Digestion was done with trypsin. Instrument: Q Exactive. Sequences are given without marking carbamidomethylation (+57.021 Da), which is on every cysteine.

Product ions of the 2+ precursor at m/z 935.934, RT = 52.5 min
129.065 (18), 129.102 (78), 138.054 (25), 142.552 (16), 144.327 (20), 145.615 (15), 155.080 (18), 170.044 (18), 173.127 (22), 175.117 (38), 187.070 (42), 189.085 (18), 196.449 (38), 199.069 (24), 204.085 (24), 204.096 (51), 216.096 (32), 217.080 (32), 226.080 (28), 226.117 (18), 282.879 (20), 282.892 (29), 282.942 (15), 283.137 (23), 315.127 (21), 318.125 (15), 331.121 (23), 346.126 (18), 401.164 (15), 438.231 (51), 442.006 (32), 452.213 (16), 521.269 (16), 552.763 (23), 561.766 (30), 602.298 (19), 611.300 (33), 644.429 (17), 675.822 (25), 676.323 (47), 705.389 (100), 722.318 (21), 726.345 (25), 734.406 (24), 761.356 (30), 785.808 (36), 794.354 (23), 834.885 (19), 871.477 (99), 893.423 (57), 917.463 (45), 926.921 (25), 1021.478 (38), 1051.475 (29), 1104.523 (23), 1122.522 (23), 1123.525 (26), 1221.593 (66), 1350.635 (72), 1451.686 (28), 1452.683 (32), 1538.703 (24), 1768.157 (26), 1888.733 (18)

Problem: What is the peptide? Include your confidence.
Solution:
- GNKPEHMVQTVETSENA: 99%

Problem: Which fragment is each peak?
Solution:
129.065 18 ?
129.102 78 ?
138.054 25 ?
142.552 16 ?
144.327 20 ?
145.615 15 ?
155.080 18 ?
170.044 18 ?
173.127 22 ?
175.117 38 ?
187.070 42 y2-NH3
189.085 18 ?
196.449 38 ?
199.069 24 ?
204.085 24 ?
204.096 51 y2
216.096 32 ?
217.080 32 ?
226.080 28 ?
226.117 18 ?
282.879 20 ?
282.892 29 ?
282.942 15 ?
283.137 23 b3-NH3
315.127 21 y3-H2O
318.125 15 internal ETS
331.121 23 internal SEN
346.126 18 ?
401.164 15 ?
438.231 51 ?
442.006 32 ?
452.213 16 ?
521.269 16 ?
552.763 23 b10-H2O++
561.766 30 b10++
602.298 19 b11-H2O++
611.300 33 b11++
644.429 17 ?
675.822 25 b12++
676.323 47 ?
705.389 100 ?
722.318 21 internal PEHMVQ
726.345 25 b13++
734.406 24 ?
761.356 30 ?
785.808 36 ?
794.354 23 b7
834.885 19 ?
871.477 99 ?
893.423 57 b8
917.463 45 ?
926.921 25 prec-H2O++
1021.478 38 b9
1051.475 29 ?
1104.523 23 b10-H2O
1122.522 23 b10
1123.525 26 b10 isotope
1221.593 66 b11
1350.635 72 b12
1451.686 28 b13
1452.683 32 b13 isotope
1538.703 24 b14
1768.157 26 ?
1888.733 18 ?

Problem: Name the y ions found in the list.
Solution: y2.

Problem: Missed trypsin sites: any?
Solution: The peptide contains none.

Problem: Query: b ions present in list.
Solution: b7, b8, b9, b10, b11, b12, b13 and b14.